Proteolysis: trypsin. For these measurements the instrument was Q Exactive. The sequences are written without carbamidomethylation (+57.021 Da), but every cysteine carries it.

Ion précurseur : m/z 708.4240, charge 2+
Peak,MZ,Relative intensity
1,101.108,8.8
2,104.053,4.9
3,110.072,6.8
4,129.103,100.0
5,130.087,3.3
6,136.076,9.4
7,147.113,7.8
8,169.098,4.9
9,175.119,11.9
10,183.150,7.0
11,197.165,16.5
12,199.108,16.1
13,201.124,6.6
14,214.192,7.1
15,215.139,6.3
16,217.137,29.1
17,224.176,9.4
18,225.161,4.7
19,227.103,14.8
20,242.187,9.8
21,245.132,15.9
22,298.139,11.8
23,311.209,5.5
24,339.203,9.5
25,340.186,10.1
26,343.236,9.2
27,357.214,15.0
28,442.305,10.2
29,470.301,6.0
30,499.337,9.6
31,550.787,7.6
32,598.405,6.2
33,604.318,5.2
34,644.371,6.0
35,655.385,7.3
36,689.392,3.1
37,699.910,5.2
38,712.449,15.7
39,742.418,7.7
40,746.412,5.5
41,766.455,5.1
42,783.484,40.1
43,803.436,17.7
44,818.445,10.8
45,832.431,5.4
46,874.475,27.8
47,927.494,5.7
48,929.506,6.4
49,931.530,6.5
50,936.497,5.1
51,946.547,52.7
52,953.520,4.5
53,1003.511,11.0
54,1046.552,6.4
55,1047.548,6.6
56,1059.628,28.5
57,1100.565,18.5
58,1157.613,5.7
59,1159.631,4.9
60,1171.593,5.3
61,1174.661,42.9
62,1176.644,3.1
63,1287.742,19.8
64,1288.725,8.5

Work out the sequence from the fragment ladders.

The precursor is at m/z 708.4240, its charge is 2+, and its neutral mass is 1414.833 Da.

The y series is read from the C-terminus and starts from water plus a proton (19.018):
y1 147.113: +128.095 = K
y3 343.236: +196.123 = a gap that may be P + V (this step gives no order)
y4 499.337: +156.101 = R
y5 598.405: +99.068 = V
y6 712.449: +114.044 = N
y7 783.484: +71.035 = A
y8 946.547: +163.063 = Y
y9 1059.628: +113.081 = L/I
y10 1174.661: +115.033 = D
y11 1287.742: +113.081 = L/I
From: last y ion; to: whole peptide (MH+); difference: 128.10 = K

Beginning at a proton (1.007), read the b ions from the N-terminus:
b2 242.187: +241.180 = a gap that may be K + L/I (this step gives no order)
b3 357.214: +115.027 = D
b4 470.301: +113.087 = L/I
b ion 818.445: +348.144 = an unread stretch

Result: KLDLYANVR<196.123>K, incomplete where a mass is shown. Leu and Ile weigh the same, so both are written L.

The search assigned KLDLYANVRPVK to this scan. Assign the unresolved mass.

196.123 = PV (calculated 196.121)
Its calculated mass is 1414.830 Da, and the precursor gives 1414.833.

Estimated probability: 0.99
Fragment matches: 101.108 a1, 129.103 y1-H2O, 130.087 y1-NH3, 136.076 Imm-Y, 147.113 y1, 214.192 a2, 224.176 b2-H2O, 225.161 b2-NH3, 242.187 b2, 339.203 b3-H2O, 340.186 b3-NH3, 343.236 y3, 357.214 b3, 442.305 a4, 470.301 b4, 499.337 y4, 598.405 y5, 644.371 y11²⁺, 699.910 precursor-NH3²⁺, 712.449 y6, 766.455 y7-NH3, 783.484 y7, 818.445 b7, 946.547 y8, 1059.628 y9, 1174.661 y10, 1287.742 y11